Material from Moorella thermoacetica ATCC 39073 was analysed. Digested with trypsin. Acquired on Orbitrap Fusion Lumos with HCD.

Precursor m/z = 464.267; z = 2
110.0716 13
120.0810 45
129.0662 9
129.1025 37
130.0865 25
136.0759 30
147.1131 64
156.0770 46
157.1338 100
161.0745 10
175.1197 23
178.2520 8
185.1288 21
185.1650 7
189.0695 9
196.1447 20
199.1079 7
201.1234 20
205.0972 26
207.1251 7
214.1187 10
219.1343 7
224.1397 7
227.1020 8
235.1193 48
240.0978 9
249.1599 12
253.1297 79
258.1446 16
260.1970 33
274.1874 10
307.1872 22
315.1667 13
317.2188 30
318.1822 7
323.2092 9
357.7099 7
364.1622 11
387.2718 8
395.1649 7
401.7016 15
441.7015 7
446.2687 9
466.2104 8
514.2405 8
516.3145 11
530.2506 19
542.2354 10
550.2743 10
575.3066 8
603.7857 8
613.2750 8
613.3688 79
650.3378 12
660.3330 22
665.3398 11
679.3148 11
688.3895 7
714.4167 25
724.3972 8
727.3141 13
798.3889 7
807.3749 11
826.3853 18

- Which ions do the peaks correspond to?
  m/z 175.1197: y1
m/z 274.1874: y2
m/z 387.2718: y3
m/z 516.3145: y4
m/z 613.3688: y5
m/z 307.1872: y5++
m/z 714.4167: y6
m/z 357.7099: y6++
m/z 214.1187: b3
m/z 315.1667: b4

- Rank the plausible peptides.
  GGVTPELVR
Chance of being right: 0.99

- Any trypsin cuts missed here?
  Count: 0.